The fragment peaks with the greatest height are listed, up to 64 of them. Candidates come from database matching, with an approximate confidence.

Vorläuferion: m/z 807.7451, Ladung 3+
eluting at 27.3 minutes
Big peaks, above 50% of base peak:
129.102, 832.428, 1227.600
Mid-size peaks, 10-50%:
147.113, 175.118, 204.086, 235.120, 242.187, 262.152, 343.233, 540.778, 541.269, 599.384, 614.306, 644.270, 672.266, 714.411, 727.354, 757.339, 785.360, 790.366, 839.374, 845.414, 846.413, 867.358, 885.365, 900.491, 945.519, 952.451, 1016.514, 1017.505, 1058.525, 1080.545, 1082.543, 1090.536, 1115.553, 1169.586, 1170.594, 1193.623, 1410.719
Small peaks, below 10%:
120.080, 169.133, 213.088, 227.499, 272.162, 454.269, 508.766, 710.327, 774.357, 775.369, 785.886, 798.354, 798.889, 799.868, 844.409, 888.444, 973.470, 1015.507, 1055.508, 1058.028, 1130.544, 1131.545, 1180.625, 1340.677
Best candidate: IKPHLM(ox)SQELPDDWDKQPVK isolated at M+1, good
Calculated mass: 2419.2206 Da | Cleavages seen: 10 of 19 | Protein: Protein disulfide-isomerase (P4HB, P05307) | Position in protein: 353-372 | Observed mass: 2420.213 Da (M+1 peak)
Peak labels:
129.10	y1-18
147.11	y1
242.19	b2
343.23	y3
454.27	y4-17
540.78	b9^2
599.38	y5
614.31	y10^2
710.33	internal PHLM(ox)SQ
714.41	y6
900.49	y7
1015.51	y8
1016.51	y8+i
1080.55	b9
1130.54	y9
1131.55	y9+i
1193.62	b10
1227.60	y10
1340.68	y11

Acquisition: Organism of origin: Bos taurus. Experimental condition: strain: Holstein; material: rumen epithelium. Digest: trypsin. Instrument used: Q Exactive HF. Fragmentation used: HCD.